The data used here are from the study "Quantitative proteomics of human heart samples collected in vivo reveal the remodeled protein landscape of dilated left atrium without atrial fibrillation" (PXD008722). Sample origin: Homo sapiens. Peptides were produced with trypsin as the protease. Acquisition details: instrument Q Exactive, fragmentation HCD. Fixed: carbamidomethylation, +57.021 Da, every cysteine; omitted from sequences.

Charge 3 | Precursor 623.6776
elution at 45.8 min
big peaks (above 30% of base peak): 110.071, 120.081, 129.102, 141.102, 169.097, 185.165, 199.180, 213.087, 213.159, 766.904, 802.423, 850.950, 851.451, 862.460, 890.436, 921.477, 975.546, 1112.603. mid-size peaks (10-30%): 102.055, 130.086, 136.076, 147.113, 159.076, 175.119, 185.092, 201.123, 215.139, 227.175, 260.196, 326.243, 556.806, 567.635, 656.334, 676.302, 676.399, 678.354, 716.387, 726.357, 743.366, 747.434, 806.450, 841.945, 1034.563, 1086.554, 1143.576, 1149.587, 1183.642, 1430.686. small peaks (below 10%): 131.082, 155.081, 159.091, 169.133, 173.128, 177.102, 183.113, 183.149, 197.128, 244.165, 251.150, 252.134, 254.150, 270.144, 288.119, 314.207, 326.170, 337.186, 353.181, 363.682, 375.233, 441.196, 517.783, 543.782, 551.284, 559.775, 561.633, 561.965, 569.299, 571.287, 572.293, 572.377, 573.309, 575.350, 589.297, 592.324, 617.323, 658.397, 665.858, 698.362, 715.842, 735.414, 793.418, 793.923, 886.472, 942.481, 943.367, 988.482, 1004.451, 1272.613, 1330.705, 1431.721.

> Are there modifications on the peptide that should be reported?
No.

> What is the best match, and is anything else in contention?
VIIISAEGPVFSSGHDLK
Assignment confidence: near certain

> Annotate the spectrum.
{"H immonium": 110.071, "a2": 185.165, "y1-H2O": 129.102, "b2": 213.159, "F immonium": 120.081, "y8": 890.436, "y11": 1143.576, "y7": 743.366, "y1": 147.113, "y10": 1086.554, "b3": 326.243, "y1-NH3": 130.086, "E immonium": 102.055, "y2": 260.196, "y14": 1430.686, "y6": 656.334, "y14++": 715.842, "y11++": 572.293, "y12": 1272.613, "y10++": 543.782, "internal-GPV": 254.150, "y5": 569.299, "internal-SAE": 288.119, "internal-IIS": 314.207}

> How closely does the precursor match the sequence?
Calc. m/z 623.6754, error +3.5 ppm.

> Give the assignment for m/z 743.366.
That's y7 at m/z 743.366, in other words the last 7 residues (SSGHDLK), charge 1+.